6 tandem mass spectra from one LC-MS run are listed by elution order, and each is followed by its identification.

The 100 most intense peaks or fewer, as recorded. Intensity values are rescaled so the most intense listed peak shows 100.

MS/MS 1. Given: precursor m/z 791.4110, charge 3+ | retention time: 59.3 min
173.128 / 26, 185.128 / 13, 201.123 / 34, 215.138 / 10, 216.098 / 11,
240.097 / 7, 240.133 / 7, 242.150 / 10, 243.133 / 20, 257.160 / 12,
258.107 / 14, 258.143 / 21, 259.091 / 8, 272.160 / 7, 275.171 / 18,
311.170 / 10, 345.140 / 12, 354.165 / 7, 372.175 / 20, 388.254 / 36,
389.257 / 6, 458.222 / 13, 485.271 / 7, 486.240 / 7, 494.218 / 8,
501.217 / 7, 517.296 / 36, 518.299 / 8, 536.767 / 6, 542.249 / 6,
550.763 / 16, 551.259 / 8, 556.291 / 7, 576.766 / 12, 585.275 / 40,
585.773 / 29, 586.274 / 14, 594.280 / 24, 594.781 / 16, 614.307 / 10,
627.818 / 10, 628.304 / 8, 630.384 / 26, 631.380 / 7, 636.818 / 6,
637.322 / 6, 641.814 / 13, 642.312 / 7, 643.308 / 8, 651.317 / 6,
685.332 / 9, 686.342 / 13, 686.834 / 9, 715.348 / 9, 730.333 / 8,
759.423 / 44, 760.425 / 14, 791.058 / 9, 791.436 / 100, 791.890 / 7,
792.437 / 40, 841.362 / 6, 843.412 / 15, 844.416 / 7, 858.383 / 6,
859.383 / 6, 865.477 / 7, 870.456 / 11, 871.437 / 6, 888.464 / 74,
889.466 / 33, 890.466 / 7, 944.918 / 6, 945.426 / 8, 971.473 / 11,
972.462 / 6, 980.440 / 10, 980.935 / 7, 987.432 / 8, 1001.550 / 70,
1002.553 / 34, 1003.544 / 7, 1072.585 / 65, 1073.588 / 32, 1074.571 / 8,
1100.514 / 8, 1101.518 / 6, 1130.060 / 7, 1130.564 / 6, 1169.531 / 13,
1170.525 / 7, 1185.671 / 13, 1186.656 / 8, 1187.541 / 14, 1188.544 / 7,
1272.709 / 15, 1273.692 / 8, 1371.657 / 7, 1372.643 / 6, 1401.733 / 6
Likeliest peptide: ISQEKEQQESLALEELELQK, confident
Taxon: Homo sapiens | Residues whose order the peaks leave open: Q3-E4, K5-E6, Q19-K20
Assigned peaks:
a2: 173.128
internal LA: 185.128
b2: 201.123
internal LE-CO: 215.138
internal SQ: 216.098
internal QE-H2O: 240.097
internal LQ: 242.150
internal LE: 243.133
y2-H2O: 257.160
internal QE: 258.107
y2-NH3: 258.143
internal EE: 259.091
internal SLA: 272.160
y2: 275.171
b3-H2O: 311.170
internal SQE: 345.140
internal LEE-H2O: 354.165
internal LEE: 372.175
y3: 388.254
y3 isotope: 389.257
b4: 458.222
b8^2+: 486.240
internal EELE: 501.217
y4: 517.296
y4 isotope: 518.299
b9-NH3^2+: 542.249
b9^2+: 550.763
b10-H2O^2+: 585.275
b10-H2O^2+ isotope: 585.773
b10-H2O^2+ 2nd isotope: 586.274
b10^2+: 594.280
b10^2+ isotope: 594.781
y5: 630.384
b11-H2O^2+: 641.814
b11-H2O^2+ isotope: 642.312
b12^2+: 686.342
b6: 715.348
y6: 759.423
y6 isotope: 760.425
b7: 843.412
b7 isotope: 844.416
y7-H2O: 870.456
y7-NH3: 871.437
y7: 888.464
y7 isotope: 889.466
y7 2nd isotope: 890.466
b8: 971.473
y8: 1001.550
y8 isotope: 1002.553
y9: 1072.585
y9 isotope: 1073.588
b9: 1100.514
b9 isotope: 1101.518
y19^2+: 1130.060
y19^2+ isotope: 1130.564
b10-H2O: 1169.531
b10-H2O isotope: 1170.525
y10: 1185.671
b10: 1187.541
b10 isotope: 1188.544
y11: 1272.709
b12: 1371.657
y12: 1401.733

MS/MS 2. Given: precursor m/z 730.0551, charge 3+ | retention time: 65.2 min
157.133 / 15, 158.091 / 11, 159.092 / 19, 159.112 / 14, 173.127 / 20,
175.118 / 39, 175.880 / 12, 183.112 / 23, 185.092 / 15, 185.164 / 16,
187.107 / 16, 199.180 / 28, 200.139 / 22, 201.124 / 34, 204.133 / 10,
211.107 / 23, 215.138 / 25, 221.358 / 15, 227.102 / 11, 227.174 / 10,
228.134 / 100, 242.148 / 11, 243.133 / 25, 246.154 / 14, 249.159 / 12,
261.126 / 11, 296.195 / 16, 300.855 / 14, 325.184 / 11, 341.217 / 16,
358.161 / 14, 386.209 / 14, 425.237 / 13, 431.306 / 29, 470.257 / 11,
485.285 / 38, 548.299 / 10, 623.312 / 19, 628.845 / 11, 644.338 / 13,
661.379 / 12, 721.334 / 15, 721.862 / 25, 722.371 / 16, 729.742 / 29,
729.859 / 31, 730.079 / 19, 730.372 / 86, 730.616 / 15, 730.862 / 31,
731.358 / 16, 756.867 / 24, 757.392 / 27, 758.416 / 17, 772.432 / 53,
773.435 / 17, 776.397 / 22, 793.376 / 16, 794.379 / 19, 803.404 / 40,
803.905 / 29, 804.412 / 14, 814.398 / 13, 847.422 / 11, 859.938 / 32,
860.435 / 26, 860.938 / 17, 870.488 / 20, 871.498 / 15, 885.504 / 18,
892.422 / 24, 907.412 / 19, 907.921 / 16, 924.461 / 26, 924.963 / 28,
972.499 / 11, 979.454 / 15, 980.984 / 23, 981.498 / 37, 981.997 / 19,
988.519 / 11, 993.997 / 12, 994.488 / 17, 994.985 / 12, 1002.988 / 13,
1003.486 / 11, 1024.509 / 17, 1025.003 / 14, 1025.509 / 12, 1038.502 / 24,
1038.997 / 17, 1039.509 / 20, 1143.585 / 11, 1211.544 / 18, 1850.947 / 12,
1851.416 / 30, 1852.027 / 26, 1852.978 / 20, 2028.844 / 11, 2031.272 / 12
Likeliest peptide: LNLELYGELEELPEDKRK, confident
Taxon: Homo sapiens | Residues whose order the peaks leave open: L1-N2, G7-E8, P13-D15, K16-K18
Assigned peaks:
a2: 200.139
b2-NH3: 211.107
b2: 228.134
b3: 341.217
y3: 431.306
b4: 470.257
y10^2+: 628.845
y12^2+: 721.862
y6: 772.432
y6 isotope: 773.435
y13^2+: 803.404
y13^2+ isotope: 803.905
y13^2+ 2nd isotope: 804.412
y14^2+: 859.938
y14^2+ isotope: 860.435
y14^2+ 2nd isotope: 860.938
y7: 885.504
y15^2+: 924.461
y15^2+ isotope: 924.963
y16-NH3^2+: 972.499
y9: 1143.585

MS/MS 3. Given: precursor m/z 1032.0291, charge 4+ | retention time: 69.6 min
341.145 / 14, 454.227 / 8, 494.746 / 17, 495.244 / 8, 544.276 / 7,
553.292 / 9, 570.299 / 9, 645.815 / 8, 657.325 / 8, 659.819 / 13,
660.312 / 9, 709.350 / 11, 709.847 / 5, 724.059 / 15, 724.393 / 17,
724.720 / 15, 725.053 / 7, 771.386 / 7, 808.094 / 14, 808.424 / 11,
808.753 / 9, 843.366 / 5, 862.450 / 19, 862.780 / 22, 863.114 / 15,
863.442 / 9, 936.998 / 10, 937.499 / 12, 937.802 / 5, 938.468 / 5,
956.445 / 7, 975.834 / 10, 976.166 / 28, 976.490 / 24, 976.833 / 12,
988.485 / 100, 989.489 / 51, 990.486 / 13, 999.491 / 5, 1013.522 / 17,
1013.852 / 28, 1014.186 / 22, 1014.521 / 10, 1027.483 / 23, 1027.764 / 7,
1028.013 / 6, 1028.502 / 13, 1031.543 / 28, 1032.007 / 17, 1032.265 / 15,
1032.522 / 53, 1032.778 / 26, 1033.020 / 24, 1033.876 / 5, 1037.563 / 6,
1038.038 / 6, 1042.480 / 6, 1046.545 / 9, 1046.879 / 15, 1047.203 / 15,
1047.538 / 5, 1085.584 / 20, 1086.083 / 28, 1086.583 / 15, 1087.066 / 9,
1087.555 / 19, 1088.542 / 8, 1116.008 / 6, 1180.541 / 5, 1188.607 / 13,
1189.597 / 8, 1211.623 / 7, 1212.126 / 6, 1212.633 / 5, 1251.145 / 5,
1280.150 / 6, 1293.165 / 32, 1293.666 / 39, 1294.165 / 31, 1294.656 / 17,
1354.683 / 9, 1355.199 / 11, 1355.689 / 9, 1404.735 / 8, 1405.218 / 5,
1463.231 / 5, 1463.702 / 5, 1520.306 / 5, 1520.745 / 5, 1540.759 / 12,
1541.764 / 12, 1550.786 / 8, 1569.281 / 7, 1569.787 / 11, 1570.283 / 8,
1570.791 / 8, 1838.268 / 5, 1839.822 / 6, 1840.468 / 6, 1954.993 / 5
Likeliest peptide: NRDSQNGAIAPGHVSVIRPPQNLYPENIVPSFSPGPSGR, confident
Taxon: Homo sapiens | Residues whose order the peaks leave open: N1-A8, P11-H13, S15-R18, P19-L23, P25-E26, P30-F32, P34-R39
Assigned peaks:
internal PEN: 341.145
internal PENI: 454.227
y10^2+: 494.746
y10^2+ isotope: 495.244
y11^2+: 544.276
internal PENIV: 553.292
y6: 570.299
y7: 657.325
b13^2+: 659.819
b14^2+: 709.350
b14^2+ isotope: 709.847
b23^3+: 808.094
b23^3+ isotope: 808.424
b23^3+ 2nd isotope: 808.753
b8: 843.366
b24^3+: 862.450
b24^3+ isotope: 862.780
b24^3+ 2nd isotope: 863.114
b24^3+ 3rd isotope: 863.442
b18^2+: 936.998
b18^2+ isotope: 937.499
b26^3+: 937.802
b9: 956.445
b27^3+: 975.834
b27^3+ isotope: 976.166
y10: 988.485
y10 isotope: 989.489
y10 2nd isotope: 990.486
a10: 999.491
b28^3+: 1013.522
b28^3+ isotope: 1013.852
b28^3+ 2nd isotope: 1014.186
b28^3+ 3rd isotope: 1014.521
b10: 1027.483
p-NH3^4+: 1027.764
p-NH3^4+ isotope: 1028.013
b29^3+: 1046.545
b29^3+ isotope: 1046.879
y11: 1087.555
b23^2+: 1211.623
b23^2+ isotope: 1212.126
b23^2+ 2nd isotope: 1212.633
b24^2+: 1293.165
b24^2+ isotope: 1293.666
b24^2+ 2nd isotope: 1294.165
b24^2+ 3rd isotope: 1294.656
y25^2+: 1354.683
b27^2+: 1463.231
y15: 1540.759
y15 isotope: 1541.764
b29^2+: 1569.281
b29^2+ isotope: 1569.787
b29^2+ 2nd isotope: 1570.283
b29^2+ 3rd isotope: 1570.791

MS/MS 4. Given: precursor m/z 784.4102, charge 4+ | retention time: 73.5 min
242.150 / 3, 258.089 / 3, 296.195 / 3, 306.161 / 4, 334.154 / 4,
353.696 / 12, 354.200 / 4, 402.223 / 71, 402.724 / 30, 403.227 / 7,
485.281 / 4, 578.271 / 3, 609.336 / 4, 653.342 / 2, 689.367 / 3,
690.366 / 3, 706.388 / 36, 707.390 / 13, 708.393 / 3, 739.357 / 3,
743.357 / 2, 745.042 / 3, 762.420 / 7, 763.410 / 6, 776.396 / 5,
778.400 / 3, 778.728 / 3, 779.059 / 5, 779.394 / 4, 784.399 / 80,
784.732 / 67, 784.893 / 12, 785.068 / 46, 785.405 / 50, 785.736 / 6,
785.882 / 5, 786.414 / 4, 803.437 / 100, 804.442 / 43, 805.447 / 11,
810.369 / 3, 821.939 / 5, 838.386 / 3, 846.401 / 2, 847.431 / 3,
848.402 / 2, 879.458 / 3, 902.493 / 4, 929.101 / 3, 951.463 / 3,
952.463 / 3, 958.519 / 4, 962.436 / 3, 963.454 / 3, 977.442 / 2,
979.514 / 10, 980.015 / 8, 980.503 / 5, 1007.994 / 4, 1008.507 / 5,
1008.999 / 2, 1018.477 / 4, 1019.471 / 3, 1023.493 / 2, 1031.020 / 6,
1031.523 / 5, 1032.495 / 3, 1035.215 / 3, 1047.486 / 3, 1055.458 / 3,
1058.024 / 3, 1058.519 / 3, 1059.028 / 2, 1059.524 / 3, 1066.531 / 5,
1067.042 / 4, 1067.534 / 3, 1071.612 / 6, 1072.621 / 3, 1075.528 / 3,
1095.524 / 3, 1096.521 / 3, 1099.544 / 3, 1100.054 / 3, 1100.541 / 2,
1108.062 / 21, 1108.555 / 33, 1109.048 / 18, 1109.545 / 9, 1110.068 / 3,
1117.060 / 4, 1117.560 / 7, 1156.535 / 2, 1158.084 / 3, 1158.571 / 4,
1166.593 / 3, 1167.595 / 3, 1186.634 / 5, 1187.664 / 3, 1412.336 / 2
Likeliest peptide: VTLEYRPVIDKTLNEADCATVPPAIRSY, fairly confident
Taxon: Homo sapiens | Residues whose order the peaks leave open: V1-R6, P7-V8, K11-D17, A24-Y28
Assigned peaks:
b3-H2O: 296.195
y6^2+: 353.696
y6^2+ isotope: 354.200
y7^2+: 402.223
y7^2+ isotope: 402.724
y7^2+ 2nd isotope: 403.227
y5: 609.336
b17^3+: 653.342
y6-NH3: 689.367
y6: 706.388
y6 isotope: 707.390
y6 2nd isotope: 708.393
b20^3+: 745.042
b6: 762.420
y7: 803.437
y7 isotope: 804.442
y7 2nd isotope: 805.447
y8: 902.493
b8: 958.519
b17^2+: 979.514
b17^2+ isotope: 980.015
y19-H2O^2+: 1023.493
b18^2+: 1031.020
b18^2+ isotope: 1031.523
y19^2+: 1032.495
b19-NH3^2+: 1058.024
b19-NH3^2+ isotope: 1058.519
b19-NH3^2+ 2nd isotope: 1059.028
b19-NH3^2+ 3rd isotope: 1059.524
b19^2+: 1066.531
b9: 1071.612
b9 isotope: 1072.621
b20-H2O^2+: 1108.062
b20-NH3^2+: 1108.555
b20-NH3^2+ isotope: 1109.048
b20-NH3^2+ 2nd isotope: 1109.545
b20^2+: 1117.060
b20^2+ isotope: 1117.560
b21-NH3^2+: 1158.084
b21^2+: 1166.593
b10: 1186.634

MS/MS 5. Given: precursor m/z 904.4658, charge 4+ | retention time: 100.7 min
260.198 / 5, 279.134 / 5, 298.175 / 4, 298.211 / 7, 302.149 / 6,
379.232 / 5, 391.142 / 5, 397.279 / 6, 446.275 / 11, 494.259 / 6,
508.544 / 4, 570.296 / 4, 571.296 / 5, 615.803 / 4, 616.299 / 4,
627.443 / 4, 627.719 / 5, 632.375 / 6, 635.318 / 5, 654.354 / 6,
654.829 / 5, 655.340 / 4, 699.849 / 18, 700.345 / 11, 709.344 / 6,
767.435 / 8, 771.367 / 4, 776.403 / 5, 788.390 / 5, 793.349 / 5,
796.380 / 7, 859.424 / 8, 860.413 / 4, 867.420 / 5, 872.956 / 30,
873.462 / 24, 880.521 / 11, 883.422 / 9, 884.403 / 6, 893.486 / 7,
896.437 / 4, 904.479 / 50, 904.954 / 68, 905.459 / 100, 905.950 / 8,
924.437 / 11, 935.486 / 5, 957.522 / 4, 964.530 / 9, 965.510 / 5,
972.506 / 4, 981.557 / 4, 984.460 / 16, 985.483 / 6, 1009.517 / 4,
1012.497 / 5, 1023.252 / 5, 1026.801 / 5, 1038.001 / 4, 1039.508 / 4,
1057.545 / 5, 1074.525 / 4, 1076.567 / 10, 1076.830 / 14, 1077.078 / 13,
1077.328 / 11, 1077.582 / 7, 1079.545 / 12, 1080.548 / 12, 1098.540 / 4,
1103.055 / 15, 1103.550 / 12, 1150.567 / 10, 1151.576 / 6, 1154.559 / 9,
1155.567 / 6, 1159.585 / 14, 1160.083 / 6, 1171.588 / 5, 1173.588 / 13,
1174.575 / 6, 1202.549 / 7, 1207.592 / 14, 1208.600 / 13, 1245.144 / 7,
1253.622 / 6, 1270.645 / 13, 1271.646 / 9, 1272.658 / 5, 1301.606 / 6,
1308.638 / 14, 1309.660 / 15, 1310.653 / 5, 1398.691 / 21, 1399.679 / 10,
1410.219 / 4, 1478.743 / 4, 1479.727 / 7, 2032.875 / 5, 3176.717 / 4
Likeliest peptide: VGQAGLQLLTSSDPPALDSQSAGITGADANFSVWIK, fairly confident
Taxon: Homo sapiens | Residues whose order the peaks leave open: V1-Q7, S11-D13, P14-A22, G23-I24, N30-F31, S32-V33, I35-K36
Assigned peaks:
y2: 260.198
internal PPAL: 379.232
internal TSSD: 391.142
y3: 446.275
internal PPALD: 494.259
y5: 632.375
b7: 654.354
y12^2+: 654.829
b8: 767.435
b9: 880.521
y7: 893.486
y8: 964.530
b10: 981.557
y9: 1079.545
y9 isotope: 1080.548
y10: 1150.567
y10 isotope: 1151.576
y11: 1207.592
y11 isotope: 1208.600
b13-NH3: 1253.622
b13: 1270.645
b13 isotope: 1271.646
b13 2nd isotope: 1272.658
y12: 1308.638
y14: 1478.743

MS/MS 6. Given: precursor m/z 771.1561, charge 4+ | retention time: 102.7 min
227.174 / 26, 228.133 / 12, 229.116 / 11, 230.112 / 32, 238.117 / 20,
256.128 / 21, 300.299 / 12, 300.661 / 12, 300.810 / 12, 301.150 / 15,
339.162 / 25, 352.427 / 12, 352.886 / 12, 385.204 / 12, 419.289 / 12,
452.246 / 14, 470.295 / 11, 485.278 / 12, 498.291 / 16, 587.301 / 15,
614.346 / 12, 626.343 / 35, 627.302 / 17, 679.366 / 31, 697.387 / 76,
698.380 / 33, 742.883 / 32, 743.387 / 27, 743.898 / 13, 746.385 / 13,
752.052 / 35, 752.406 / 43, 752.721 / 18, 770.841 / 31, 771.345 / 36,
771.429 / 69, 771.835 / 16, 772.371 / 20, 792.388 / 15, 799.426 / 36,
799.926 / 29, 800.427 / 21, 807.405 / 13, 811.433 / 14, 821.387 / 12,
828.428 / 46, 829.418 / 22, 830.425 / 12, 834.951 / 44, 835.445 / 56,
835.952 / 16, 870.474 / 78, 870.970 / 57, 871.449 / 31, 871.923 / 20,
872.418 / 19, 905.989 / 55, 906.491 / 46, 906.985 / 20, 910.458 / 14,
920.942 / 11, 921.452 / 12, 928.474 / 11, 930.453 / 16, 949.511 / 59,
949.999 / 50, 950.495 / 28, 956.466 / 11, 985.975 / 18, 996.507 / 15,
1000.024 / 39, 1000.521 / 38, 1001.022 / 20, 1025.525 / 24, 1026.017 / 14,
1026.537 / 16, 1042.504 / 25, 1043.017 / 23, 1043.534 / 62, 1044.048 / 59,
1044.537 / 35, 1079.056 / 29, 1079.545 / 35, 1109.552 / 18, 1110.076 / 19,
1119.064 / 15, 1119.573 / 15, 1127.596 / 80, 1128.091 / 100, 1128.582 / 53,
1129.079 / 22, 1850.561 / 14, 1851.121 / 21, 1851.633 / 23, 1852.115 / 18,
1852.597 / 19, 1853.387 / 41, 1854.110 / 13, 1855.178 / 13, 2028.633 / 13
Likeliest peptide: PSSLLGAAMPASTSAAALQEALENAGRLIDR, confident
Taxon: Homo sapiens | Residues whose order the peaks leave open: P1-L4, G6-A7, Q19-E20, A21-R31
Assigned peaks:
internal LL: 227.174
internal ID: 229.116
internal SAA: 230.112
internal PAS-H2O: 238.117
internal PAS: 256.128
internal SAAA: 301.150
b4: 385.204
a5: 470.295
b5: 498.291
y11^2+: 614.346
b7: 626.343
b8-H2O: 679.366
b8: 697.387
y13^2+: 742.883
y13^2+ isotope: 743.387
y22^3+: 752.052
y14^2+: 799.426
y14^2+ isotope: 799.926
a9: 800.427
b9: 828.428
y15^2+: 834.951
y15^2+ isotope: 835.445
y15^2+ 2nd isotope: 835.952
y16^2+: 870.474
y16^2+ isotope: 870.970
y17^2+: 905.989
y17^2+ isotope: 906.491
y17^2+ 2nd isotope: 906.985
y18^2+: 949.511
b11: 996.507
y19^2+: 1000.024
y19^2+ isotope: 1000.521
y19^2+ 2nd isotope: 1001.022
y9-H2O: 1025.525
y20^2+: 1043.534
y21^2+: 1079.056
y22-NH3^2+: 1119.064
y22-NH3^2+ isotope: 1119.573
y22^2+: 1127.596
y22^2+ isotope: 1128.091

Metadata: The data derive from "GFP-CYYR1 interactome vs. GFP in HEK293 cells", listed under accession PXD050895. The sample was prepared from Homo sapiens. The peptides result from digestion with trypsin. Instrument: Q Exactive HF-X (fragmentation by HCD).